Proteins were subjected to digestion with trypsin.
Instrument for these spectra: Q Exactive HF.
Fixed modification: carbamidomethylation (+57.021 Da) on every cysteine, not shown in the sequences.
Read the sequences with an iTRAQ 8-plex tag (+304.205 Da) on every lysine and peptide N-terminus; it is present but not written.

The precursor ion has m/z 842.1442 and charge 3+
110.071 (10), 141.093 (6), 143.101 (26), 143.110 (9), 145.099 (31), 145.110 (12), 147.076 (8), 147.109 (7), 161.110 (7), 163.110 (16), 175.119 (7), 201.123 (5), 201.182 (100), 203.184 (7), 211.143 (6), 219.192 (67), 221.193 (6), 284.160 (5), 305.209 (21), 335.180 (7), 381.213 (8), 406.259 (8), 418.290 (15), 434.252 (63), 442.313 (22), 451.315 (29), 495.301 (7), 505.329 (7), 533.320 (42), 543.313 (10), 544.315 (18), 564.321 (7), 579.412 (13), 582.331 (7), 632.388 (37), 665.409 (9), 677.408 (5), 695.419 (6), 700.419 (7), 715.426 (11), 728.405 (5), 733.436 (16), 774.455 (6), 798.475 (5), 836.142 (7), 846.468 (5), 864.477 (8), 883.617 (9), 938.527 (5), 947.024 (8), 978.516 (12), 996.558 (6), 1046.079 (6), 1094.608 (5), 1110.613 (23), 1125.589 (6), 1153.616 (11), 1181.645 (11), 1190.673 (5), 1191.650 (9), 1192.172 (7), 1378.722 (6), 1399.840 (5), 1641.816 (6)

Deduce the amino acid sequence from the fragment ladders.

The precursor ion (m/z 842.1442, charge 3+) has a neutral mass of 2523.411 Da.

y series | from C-terminus | start H2O + H+ (19.018):
y1 451.315: +432.297 = K(+304.21)
y2 883.617: +432.302 = K(+304.21)
y 1399.840: +516.223 = a gap, left open
Between the last y ion and the whole peptide (MH+): 1124.58 = a gap, left open

Take a proton (1.007) as the start and read the b series from the N-terminus:
b1 434.252: +433.245 = E with the terminal +304.21
b2 533.320: +99.068 = V
b3 632.388: +99.068 = V
b4 733.436: +101.048 = T
b5 864.477: +131.041 = M
b6 978.516: +114.039 = N
b7 1125.589: +147.073 = F
b 1641.816: +516.227 = a gap, left open
MH+ less water exceeds the last b ion by 864.59, corresponding to maybe K(+304.21) + K(+304.21)

These singly charged ions give only part of the sequence: EVVTMNF(516.227 Da)KK.

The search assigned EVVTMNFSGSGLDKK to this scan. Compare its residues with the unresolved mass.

The gap of 516.227 is SGSGLD, calculated 516.218.
The peptide's calculated mass is 2523.413 Da.

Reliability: confident
Fragment matches: 451.315 -> y_1, 883.617 -> y_2, 442.313 -> y_2²⁺, 1399.840 -> y_8, 700.419 -> y_8²⁺, 947.024 -> y_12²⁺, 996.558 -> y_13²⁺, 1046.079 -> y_14²⁺, 434.252 -> b_1, 533.320 -> b_2, 632.388 -> b_3, 733.436 -> b_4, 864.477 -> b_5, 978.516 -> b_6, 1125.589 -> b_7, 1641.816 -> b_13, 938.527 -> y_12-NH3²⁺, 715.426 -> b_4-H2O, 846.468 -> b_5-H2O, 406.259 -> a_1, 505.329 -> a_2, 836.142 -> prec-H2O³⁺